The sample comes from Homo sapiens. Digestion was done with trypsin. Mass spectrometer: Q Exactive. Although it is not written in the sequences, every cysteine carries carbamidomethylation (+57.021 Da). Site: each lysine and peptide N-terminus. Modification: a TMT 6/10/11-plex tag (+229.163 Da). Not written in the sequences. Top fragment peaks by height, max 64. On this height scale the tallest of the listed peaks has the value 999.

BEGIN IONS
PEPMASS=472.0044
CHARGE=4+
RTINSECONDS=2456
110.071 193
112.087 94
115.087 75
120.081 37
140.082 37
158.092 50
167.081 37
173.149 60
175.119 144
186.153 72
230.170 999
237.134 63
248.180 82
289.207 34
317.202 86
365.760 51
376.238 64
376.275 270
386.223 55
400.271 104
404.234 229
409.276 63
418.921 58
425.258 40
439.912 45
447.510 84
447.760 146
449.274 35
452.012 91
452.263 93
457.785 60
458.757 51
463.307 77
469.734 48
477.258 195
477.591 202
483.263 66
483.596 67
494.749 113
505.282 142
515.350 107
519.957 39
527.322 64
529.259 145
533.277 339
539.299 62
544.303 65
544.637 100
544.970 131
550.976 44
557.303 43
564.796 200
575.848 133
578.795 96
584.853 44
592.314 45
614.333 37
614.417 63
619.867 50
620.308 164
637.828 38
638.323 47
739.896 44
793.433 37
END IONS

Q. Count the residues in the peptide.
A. 12 residues in total.

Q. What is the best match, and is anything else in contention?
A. SSESPRDS[+79.9663]VVRK - very strong

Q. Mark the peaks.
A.
376.28,y1
365.76,y4^2
317.20,b1
404.23,b2
533.28,b3
620.31,b4
494.75,b7^2
515.35,y2-NH3
614.42,y3-NH3
400.27,y5-H3PO4^2
457.79,y6-H3PO4^2
386.22,b2-H2O
529.26,b8-H3PO4^2
578.80,b9-H3PO4^2
289.21,a1
376.24,a2
505.28,a3
592.31,a4
447.51,precursor-H3PO4^4
112.09,imm. R-NH3
230.17,cleaved tag
447.76,precursor-H3PO4^4 iso1